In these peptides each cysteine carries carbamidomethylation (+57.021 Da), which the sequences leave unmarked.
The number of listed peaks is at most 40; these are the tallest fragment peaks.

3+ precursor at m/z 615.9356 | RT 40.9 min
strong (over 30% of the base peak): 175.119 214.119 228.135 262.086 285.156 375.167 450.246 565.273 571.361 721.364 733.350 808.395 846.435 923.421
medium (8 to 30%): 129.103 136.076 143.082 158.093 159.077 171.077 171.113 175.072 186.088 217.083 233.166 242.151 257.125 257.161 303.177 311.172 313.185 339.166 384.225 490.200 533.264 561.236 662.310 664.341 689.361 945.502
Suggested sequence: M(ox)NIDASSSTDSGVDFGAR
Posterior probability: 99%
Modifications: oxidation on M1; Molecular formula: C73H116N22O32S; Calculated mass: 1844.7847 Da; Share of listed intensity explained: 55%; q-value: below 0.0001; Taxon: Paracoccus denitrificans; Observed mass: 1844.785 Da; Order taken from the database: M1-N2, S6-T9, G16-A17
Annotated peaks: y1-NH3 at 158.09; int AS at 159.08; int SS at 175.07; y1 at 175.12; int TD at 217.08; int NI at 228.14; b2 at 262.09; y3 at 303.18; b3-CH4SO at 311.17; b3 at 375.17; y4 at 450.25; b4 at 490.20; b5 at 561.24; y5 at 565.27; y6 at 664.34; y7 at 721.36; y8 at 808.40; y9 at 923.42
Probably mixed in: AAAAVLAEASAER [z=2] - b2 at 143.08; b3 at 214.12; b4 at 285.16; b5 at 384.23; y6 at 662.31; y7 at 733.35; y8 at 846.44; y9 at 945.50

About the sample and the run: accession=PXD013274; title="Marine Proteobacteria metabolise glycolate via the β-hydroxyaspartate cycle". Sample organism: Paracoccus denitrificans PD1222. Sample conditions: strain: PD1222; material: cells; time: mid-exponential phase; extract: SDS lysate, tryptic peptides (SP3). Proteins were subjected to digestion with trypsin. For these measurements the instrument was Q Exactive.